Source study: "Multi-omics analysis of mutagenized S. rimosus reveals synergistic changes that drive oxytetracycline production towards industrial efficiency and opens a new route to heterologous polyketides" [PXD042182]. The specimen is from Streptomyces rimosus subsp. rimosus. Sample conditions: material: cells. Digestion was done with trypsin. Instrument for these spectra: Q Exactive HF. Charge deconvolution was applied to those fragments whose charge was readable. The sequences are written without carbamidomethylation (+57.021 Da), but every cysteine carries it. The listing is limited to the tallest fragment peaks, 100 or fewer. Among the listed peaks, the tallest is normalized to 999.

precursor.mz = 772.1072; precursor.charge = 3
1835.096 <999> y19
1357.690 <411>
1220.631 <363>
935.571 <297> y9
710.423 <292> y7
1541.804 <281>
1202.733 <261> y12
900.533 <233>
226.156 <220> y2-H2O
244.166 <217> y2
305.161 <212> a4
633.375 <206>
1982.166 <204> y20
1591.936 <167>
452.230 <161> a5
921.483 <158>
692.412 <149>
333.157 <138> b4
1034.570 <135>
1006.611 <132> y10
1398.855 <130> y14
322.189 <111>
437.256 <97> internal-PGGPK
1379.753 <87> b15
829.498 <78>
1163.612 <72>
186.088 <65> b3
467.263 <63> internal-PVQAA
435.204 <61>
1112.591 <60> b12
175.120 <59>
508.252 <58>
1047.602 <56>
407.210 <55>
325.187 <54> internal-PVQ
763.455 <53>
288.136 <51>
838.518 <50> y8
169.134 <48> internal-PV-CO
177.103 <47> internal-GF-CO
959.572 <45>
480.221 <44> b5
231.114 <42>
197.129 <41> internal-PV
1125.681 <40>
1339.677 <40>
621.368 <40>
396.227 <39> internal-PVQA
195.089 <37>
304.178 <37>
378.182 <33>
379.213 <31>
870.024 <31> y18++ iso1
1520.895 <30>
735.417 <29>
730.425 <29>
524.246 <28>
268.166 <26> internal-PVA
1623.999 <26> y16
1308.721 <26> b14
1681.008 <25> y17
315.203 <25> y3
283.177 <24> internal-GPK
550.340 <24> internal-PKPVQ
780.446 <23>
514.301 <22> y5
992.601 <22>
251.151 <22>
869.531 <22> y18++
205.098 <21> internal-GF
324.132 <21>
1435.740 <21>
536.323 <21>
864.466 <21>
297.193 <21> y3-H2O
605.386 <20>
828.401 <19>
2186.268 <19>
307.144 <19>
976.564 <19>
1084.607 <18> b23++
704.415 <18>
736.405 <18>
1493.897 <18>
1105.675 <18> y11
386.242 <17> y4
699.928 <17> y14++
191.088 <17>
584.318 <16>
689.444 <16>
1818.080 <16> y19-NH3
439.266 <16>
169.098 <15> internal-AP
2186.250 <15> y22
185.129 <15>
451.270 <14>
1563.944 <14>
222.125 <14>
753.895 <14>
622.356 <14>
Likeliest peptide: GAGFFPGGPKPVPVAPKPVQAAPK
Chance of being right: 0.99
Formula: C111H172N28O26
Error: +0.0 ppm
Share of listed intensity explained: 54%
Cleavages seen: 19 of 23
Precursor neutral mass: 2313.300 Da
Residues whose order the peaks leave open: G1-A2, P9-K10, P11-V12, P18-V19